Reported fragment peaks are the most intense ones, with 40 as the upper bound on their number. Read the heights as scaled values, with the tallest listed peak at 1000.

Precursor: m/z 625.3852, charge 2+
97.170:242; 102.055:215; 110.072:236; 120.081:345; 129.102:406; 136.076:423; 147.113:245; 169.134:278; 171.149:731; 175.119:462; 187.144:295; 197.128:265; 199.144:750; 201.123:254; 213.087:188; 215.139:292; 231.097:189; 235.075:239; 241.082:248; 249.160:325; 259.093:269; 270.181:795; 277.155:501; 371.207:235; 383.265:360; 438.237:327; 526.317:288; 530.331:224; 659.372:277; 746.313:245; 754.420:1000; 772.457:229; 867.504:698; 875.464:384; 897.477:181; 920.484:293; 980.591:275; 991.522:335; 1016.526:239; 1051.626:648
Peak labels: 110.072 = imm. H; 129.102 = y1-18; 147.113 = y1; 171.149 = a2; 199.144 = b2; 270.181 = b3; 371.207 = y3; 383.265 = b4; 526.317 = y10^2+; 754.420 = y7; 867.504 = y8; 980.591 = y9; 1051.626 = y10
Best candidate: VVALIGNVLHSK [99%]
Mods: none
Mass error: +0.4 ppm
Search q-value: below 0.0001
Species: Drosophila melanogaster
Measured neutral mass: 1248.756 Da

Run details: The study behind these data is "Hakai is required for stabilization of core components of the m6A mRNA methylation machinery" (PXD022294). Sample from Drosophila melanogaster. Sample details: strain: S2R+; material: cells; genotype: control knockdown (lacZ dsRNA). enzyme=trypsin. Instrument: Q Exactive Plus, HCD.